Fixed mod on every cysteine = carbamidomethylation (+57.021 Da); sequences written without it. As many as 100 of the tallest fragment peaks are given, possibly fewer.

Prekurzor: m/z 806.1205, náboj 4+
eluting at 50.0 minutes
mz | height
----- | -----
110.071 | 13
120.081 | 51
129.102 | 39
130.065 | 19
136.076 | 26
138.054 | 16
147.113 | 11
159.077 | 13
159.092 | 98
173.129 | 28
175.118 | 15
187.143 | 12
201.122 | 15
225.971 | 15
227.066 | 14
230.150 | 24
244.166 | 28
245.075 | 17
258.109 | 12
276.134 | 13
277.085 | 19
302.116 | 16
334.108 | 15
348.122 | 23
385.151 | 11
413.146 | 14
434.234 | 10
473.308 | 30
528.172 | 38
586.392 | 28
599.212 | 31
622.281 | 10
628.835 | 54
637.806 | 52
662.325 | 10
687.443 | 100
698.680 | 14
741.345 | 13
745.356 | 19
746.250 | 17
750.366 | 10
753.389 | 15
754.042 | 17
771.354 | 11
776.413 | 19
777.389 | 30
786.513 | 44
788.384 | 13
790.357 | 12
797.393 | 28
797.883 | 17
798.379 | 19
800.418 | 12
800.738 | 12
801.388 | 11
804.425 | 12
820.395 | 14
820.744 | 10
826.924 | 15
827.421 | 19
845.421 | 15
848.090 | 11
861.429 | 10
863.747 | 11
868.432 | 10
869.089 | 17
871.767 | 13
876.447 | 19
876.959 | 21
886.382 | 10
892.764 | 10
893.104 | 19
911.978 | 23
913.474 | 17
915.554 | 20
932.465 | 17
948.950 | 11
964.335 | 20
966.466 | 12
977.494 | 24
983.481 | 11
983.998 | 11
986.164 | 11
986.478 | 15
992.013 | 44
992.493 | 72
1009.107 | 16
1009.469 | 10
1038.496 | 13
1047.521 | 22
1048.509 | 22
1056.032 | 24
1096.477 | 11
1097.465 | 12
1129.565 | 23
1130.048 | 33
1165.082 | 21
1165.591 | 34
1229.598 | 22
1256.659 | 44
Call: EDWDAM[Oxidation]EAFQCAVTHAEGNQEVTITKPK [high, 99%]
Mods: oxidation on M6
Chemical formula: C137H209N37O49S2
Intensity explained: 47%
Bonds covered: 18 of 27
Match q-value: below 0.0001
Stretches of unproven order: E1-D2, W3-D4, A12-V13, H15-Q20, T25-K26
Ions assigned: 110.071 (H immonium) | 120.081 (F immonium) | 129.102 (y1-H2O) | 147.113 (y1) | 159.092 (W immonium) | 227.066 (b2-H2O) | 244.166 (y2) | 245.075 (b2) | 258.109 (int(AEG)) | 334.108 (int(DAM[Oxidation])) | 348.122 (int(AM[Oxidation]E)) | 413.146 (b3-H2O) | 473.308 (y4) | 528.172 (b4-H2O) | 586.392 (y5) | 599.212 (b5-H2O) | 687.443 (y6) | 746.250 (b6-H2O) | 753.389 (y20+++) | 776.413 (y14++) | 786.513 (y7) | 826.924 (y15++) | 827.421 (y15++ iso1) | 869.089 (y23+++) | 892.764 (y24+++) | 893.104 (y24+++ iso1) | 911.978 (y17++) | 915.554 (y8) | 964.335 (b8) | 983.481 (y18-NH3++) | 992.013 (y18++) | 1047.521 (y19-NH3++) | 1056.032 (y19++) | 1129.565 (y20++) | 1165.082 (y21++) | 1165.591 (y21++ iso1) | 1229.598 (y22++)

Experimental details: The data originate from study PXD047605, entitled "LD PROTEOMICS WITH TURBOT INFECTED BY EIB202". Organism: Scophthalmus maximus. The sample: material: liver lipid droplets; time: 48 hours post-injection; treatment: PBS injection (control). The digestion used trypsin. The fragmentation method was HCD, and the measurements were made on Q Exactive HF.